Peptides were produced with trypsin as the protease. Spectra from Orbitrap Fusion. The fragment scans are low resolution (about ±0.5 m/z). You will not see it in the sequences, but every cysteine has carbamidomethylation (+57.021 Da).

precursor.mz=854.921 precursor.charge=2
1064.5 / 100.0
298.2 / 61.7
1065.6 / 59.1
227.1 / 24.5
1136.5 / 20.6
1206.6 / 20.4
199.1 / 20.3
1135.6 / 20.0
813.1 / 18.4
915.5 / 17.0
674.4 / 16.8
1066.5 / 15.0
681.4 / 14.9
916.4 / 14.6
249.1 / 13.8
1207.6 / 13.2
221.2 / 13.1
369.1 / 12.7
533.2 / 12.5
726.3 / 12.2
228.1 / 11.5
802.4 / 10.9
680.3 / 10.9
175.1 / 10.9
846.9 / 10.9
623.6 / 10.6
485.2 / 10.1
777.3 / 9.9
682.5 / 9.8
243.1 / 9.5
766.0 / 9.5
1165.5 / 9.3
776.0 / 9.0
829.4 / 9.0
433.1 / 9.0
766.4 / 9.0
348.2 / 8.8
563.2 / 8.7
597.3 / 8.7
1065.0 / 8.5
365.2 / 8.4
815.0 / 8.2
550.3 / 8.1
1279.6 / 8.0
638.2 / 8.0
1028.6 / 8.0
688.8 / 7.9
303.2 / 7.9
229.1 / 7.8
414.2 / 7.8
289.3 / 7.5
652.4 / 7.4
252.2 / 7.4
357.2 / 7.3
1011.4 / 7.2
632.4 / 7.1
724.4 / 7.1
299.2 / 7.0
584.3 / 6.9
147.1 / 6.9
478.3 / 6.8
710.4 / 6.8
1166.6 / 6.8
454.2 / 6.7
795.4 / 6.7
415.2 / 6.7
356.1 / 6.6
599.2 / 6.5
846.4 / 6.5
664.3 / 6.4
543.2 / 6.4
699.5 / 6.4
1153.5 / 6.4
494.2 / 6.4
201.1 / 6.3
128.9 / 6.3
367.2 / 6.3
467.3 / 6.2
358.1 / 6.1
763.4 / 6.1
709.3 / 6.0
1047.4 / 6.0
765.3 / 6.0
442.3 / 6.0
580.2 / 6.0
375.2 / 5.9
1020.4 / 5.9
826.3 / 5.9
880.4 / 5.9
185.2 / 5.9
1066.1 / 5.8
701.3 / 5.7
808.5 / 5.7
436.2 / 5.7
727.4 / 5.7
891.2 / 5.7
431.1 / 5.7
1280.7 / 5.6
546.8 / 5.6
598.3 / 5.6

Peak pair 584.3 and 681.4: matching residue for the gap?
A residue mass of 97.1, that of proline (P), matches the observed gap of 97.1.

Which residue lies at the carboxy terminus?
Arginine, i.e. R.

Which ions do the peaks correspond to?
175.1 = y1 +R | 584.3 = y4 +VFY | 681.4 = y5 +P | 795.4 = y6 +N | 1064.5 = y9 +PTA | 533.2 = y9^2 | 1135.6 = y10 +A | 1028.6 = b10 | 664.3 = y5-17 | 777.3 = y6-18 | 1047.4 = y9-17 | 356.1 = b3-18 | 724.4 = b7-18 | 1011.4 = b10-17 | 249.1 = a2 | 485.2 = b4-18 or y3 | 1206.6 = y11 or b12-18

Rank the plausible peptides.
- EFPEAAPTANPVFYR (99%)

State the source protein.
Protein splicing site (Tery_0433, Q119D2), residues 12 to 26.

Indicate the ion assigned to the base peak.
What appears at m/z 1064.5 is y9, namely the last 9 residues (PTANPVFYR), charge 1+.